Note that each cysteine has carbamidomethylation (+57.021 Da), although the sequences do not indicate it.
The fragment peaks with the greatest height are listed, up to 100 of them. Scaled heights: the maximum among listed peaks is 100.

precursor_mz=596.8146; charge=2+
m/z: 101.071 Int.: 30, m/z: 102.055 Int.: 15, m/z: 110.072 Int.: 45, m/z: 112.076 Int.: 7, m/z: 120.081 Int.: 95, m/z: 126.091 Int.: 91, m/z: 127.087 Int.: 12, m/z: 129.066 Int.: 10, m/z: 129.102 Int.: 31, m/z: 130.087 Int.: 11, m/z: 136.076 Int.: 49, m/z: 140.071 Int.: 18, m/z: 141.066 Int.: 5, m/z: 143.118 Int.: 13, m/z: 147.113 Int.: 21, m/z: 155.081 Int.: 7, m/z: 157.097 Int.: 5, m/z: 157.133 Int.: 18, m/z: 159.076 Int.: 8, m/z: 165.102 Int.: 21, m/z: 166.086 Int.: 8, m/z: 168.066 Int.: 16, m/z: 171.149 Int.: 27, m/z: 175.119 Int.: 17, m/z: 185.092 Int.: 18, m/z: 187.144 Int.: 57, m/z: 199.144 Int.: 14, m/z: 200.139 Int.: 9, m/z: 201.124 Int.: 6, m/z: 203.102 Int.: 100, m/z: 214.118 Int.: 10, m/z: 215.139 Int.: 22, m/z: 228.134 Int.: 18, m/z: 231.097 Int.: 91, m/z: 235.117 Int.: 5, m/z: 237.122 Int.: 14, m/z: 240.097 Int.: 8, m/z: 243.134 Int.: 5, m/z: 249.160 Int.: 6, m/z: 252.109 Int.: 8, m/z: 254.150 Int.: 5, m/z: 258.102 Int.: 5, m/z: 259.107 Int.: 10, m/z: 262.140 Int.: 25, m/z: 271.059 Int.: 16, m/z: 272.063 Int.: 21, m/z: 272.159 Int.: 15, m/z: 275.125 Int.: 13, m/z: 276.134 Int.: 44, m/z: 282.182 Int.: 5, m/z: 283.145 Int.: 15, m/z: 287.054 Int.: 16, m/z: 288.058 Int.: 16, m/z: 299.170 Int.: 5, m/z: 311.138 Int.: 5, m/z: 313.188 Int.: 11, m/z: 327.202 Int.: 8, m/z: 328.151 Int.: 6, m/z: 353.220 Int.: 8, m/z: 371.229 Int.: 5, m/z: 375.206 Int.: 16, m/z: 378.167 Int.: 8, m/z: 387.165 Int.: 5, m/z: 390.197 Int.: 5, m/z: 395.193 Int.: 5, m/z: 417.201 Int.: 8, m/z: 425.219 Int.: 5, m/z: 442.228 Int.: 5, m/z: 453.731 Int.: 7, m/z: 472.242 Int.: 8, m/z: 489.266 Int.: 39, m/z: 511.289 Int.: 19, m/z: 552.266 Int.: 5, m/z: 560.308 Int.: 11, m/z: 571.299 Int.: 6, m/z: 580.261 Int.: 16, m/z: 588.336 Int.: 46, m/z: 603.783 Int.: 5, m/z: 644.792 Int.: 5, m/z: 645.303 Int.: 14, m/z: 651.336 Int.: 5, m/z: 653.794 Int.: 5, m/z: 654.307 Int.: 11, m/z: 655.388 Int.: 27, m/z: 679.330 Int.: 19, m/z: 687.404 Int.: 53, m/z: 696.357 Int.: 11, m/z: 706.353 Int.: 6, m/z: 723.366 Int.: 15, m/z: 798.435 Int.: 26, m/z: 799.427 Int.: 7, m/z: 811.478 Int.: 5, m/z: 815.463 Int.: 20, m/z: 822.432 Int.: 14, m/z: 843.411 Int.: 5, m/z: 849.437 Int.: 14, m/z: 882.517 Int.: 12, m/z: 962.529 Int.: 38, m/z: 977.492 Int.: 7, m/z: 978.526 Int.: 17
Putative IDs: {"TEFQVVNLDK": 0.99}
Mods: none
Chemical formula: C53H85N13O18
Monoisotopic mass: 1191.6136 Da
Mass error: +0.9 ppm
Matched intensity: 38%
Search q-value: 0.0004
Assignments: Imm-Q = 101.071, Imm-E = 102.055, Imm-F = 120.081, y1-H2O = 129.102, y1-NH3 = 130.087, y1 = 147.113, a2 = 203.102, b2 = 231.097, y2 = 262.140, int(VVN) = 313.188, int(QVV) = 327.202, b3 = 378.167, int(VNLD) = 442.228, y4-NH3 = 472.242, y4 = 489.266, y5 = 588.336, y6 = 687.404, y7-NH3 = 798.435, y7 = 815.463, y8 = 962.529

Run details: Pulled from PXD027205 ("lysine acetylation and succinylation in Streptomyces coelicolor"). Biological source: Streptomyces coelicolor. Mycelium from TSB with 50 mM glucose was lysed in urea buffer with deacetylase inhibitors, TCA-precipitated and trypsin-digested. Acetyl- or succinyl-lysine peptides were enriched with antibody beads and run by nanoLC-MS/MS, data-dependent top 20, on a Q Exactive Orbitrap. The sample: strain: M145; material: mycelium cells; medium: TSB with 50 mM glucose; time: log phase, 2 days. Proteins were proteolysed with trypsin. Setup: Q Exactive HF-X, HCD.